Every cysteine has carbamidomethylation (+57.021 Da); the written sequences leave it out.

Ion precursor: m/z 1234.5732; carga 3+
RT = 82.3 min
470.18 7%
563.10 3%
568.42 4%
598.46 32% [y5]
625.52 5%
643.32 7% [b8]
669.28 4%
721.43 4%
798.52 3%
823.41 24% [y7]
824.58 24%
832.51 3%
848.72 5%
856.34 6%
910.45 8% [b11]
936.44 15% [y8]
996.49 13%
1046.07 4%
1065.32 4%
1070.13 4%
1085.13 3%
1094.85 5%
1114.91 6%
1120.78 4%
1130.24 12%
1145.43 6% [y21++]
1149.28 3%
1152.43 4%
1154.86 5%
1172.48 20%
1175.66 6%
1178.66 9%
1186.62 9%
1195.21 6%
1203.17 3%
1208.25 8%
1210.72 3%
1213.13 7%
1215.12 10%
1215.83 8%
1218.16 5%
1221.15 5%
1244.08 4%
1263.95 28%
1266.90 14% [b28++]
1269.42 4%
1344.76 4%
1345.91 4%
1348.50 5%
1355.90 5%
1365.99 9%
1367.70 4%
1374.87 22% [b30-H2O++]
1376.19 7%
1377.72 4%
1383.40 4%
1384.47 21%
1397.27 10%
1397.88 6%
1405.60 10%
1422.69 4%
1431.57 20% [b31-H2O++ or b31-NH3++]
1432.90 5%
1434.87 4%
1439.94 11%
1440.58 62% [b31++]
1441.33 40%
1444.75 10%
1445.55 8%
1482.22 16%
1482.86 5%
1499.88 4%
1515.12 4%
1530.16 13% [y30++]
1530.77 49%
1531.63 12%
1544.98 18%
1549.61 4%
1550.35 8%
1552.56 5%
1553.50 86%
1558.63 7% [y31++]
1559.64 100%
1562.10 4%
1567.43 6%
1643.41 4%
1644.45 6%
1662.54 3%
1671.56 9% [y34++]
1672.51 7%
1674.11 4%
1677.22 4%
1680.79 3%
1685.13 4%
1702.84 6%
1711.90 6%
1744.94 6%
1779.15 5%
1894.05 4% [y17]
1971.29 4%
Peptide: TGDSGPAGPP[Oxidation]GPPGPPGP[Oxidation]P[Oxidation]GP[Oxidation]PSGGYDFSFLPQPPQEK
Posterior probability: 0.10
Close rivals: TGDSGPAGPPGPPGP[Oxidation]P[Oxidation]GP[Oxidation]P[Oxidation]GPPSGGYDFSFLPQPPQEK, probability 0.10; TGDSGPAGPP[Oxidation]GPPGP[Oxidation]PGP[Oxidation]P[Oxidation]GPPSGGYDFSFLPQPPQEK, probability 0.10

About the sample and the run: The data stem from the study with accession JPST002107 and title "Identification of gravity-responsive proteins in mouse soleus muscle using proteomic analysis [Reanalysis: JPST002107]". Sample origin: Mus musculus. Recorded for this sample: strain: C57BL/6J; material: soleus muscle; treatment: hypergravity. Proteins were proteolysed with trypsin. The mass spectrometer used for acquisition was LTQ Orbitrap Elite. Low-resolution MS/MS; allow 0.5 m/z on fragment masses.